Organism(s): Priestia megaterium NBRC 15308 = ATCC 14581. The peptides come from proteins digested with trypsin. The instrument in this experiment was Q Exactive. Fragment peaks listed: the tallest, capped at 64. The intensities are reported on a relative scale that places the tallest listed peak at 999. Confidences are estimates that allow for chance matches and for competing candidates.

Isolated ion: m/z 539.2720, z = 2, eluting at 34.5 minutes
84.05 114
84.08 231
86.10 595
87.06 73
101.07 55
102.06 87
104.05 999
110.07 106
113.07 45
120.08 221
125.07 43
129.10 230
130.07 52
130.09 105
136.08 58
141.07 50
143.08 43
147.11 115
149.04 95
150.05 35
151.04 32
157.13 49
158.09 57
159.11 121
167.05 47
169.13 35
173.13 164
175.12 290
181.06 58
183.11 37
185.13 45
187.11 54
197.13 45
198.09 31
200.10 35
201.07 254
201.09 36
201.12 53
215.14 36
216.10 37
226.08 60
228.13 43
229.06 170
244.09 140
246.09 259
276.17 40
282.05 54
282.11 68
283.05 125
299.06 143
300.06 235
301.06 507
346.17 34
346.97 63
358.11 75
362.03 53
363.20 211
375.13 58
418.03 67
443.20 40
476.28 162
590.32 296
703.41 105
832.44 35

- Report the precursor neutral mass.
  Subtract 1.00728 from the m/z and multiply the result by 2: 1076.529 Da.

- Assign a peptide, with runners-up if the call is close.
  MNELNLSTR [high]

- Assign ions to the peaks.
  84.05	immonium E-H2O
86.10	immonium L/I
87.06	immonium N
102.06	immonium E
104.05	immonium M
158.09	y1-NH3+
173.13	internal LS-CO
175.12	y1+
183.11	internal LS-H2O
201.12	internal LS
216.10	internal NE-CO
226.08	internal NE-H2O
228.13	internal LN
229.06	b2-NH3+
244.09	internal NE
246.09	b2+
276.17	y2+
346.17	y3-NH3+
358.11	b3-NH3+
363.20	y3+
375.13	b3+
476.28	y4+
590.32	y5+
703.41	y6+
832.44	y7+

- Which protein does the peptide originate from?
  tRNA (Adenine22-N1)-methyltransferase (BG04_1530, A0A0B6AWK1), residues 1 to 9.